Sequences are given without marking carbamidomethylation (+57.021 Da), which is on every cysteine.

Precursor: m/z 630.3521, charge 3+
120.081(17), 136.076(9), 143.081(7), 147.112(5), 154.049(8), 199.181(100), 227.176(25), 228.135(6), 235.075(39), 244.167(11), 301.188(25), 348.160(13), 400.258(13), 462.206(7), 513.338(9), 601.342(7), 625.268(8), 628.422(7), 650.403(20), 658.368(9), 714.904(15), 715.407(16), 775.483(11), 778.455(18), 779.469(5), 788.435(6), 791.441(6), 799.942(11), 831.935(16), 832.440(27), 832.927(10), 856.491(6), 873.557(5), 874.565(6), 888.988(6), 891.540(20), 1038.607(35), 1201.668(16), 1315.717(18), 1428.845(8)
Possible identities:
1. IISM[+15.9949]LNYFLQHLVGPK | confident, 99%
Mods: oxidation on M4
Monoisotopic mass: 1888.0281 Da
Precursor error: +3.4 ppm
Matched intensity: 85%
Bonds covered: 14 of 15
From protein: Ubiquitin conjugation factor E4 A (UBE4A, Q14139)
Protein's organism: Homo sapiens
Order taken from the database: none
Marked peaks: a2 199.181, int SM[+15.9949] 235.075, y9 1038.607, y14(2+) iso1 832.440, y3 301.188, b2 227.176, y8 891.540, y6 650.403, y7 778.455, y11 1315.717, imm. F 120.081, y10 1201.668, y14(2+) 831.935, y12(2+) iso1 715.407, y12(2+) 714.904, int ISM[+15.9949] 348.160, y4 400.258, y2 244.167, y14-CH4SO(2+) 799.942, imm. Y 136.076, y5 513.338, y11(2+) 658.368, y10(2+) 601.342, int SM[+15.9949]LN 462.206, int LN 228.135, y13(2+) 788.435, y1 147.112

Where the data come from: The sample material stems from Homo sapiens. Proteolytic enzyme: trypsin. How were the ions fragmented? By HCD.